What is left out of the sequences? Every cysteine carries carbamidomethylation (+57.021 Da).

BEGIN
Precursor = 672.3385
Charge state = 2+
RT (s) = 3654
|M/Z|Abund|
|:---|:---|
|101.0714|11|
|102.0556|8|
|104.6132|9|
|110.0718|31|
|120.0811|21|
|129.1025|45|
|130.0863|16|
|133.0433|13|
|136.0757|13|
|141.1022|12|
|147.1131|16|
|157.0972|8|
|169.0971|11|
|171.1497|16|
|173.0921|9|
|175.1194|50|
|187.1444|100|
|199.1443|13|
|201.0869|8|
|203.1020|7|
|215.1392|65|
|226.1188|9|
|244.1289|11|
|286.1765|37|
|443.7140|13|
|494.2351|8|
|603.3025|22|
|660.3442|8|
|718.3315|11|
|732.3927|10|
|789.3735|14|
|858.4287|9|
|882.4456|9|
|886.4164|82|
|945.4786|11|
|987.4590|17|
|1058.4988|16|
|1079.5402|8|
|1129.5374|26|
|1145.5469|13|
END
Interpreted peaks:
* 187.1444 = a2
* 886.4164 = y7
* 215.1392 = b2
* 175.1194 = y1
* 286.1765 = b3
* 110.0718 = H immonium
* 1129.5374 = y10
* 603.3025 = y4
* 987.4590 = y8
* 1058.4988 = y9
* 789.3735 = y6
* 136.0757 = Y immonium
* 443.7140 = y7 2+
* 141.1022 = internal PA-CO
* 101.0714 = Q immonium
* 169.0971 = internal PA
* 718.3315 = y5
* 244.1289 = internal AAT
* 226.1188 = internal AAT-H2O
* 173.0921 = internal AT
* 494.2351 = y8 2+
Candidates:
* TLAATPADQYHR (0.99)
Mods: none | Molecular formula: C58H90N18O19 | Monoisotopic mass: 1342.6630 Da | Explained intensity: 70% | Protein's organism: Bordetella bronchiseptica | Neutral mass: 1342.662 Da | Residues whose order the peaks leave open: T1-L2, Q9-H11

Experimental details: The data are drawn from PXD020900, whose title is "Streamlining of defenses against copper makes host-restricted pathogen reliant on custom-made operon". Sample source (organism): Bordetella bronchiseptica. Sample details: material: cells; medium: Stainer-Scholte medium. Protease: trypsin. Acquisition was done on Q Exactive.